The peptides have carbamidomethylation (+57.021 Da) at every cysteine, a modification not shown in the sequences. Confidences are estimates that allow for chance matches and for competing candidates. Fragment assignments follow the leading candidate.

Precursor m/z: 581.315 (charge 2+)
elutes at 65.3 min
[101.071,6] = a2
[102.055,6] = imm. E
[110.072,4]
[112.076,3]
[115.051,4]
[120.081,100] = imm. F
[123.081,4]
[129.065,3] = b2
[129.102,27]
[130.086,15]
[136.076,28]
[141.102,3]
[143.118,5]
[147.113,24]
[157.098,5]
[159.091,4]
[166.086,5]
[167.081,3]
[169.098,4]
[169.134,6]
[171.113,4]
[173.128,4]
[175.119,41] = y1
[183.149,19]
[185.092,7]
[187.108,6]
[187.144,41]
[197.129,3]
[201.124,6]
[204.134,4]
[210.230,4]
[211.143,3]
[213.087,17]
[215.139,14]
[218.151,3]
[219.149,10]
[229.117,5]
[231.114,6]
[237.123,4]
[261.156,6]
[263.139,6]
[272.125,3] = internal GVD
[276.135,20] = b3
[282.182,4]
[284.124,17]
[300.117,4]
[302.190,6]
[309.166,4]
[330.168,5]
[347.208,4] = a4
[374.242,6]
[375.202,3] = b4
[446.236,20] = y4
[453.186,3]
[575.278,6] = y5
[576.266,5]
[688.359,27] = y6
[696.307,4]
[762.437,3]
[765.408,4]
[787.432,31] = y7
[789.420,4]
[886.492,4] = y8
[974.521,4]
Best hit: GAFVVLEGVDR (0.99)
Bonds covered: 7 of 10
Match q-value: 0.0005
From protein: dTMP kinase (PTTT1_LOCUS6843, A0A8J9X125)
Residues: 11-21
Organism: Phaeodactylum tricornutum
Observed mass: 1160.615 Da
Order taken from the database: G1-A2, G8-D10

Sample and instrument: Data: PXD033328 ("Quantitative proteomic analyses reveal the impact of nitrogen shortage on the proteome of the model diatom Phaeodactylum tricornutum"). This sample is of Phaeodactylum tricornutum origin. Sample details: strain: Pt1 CCMP2561; material: cells; time: 7 days. Cleavage enzyme: trypsin. MS2 spectra: HCD, acquired on Q Exactive HF.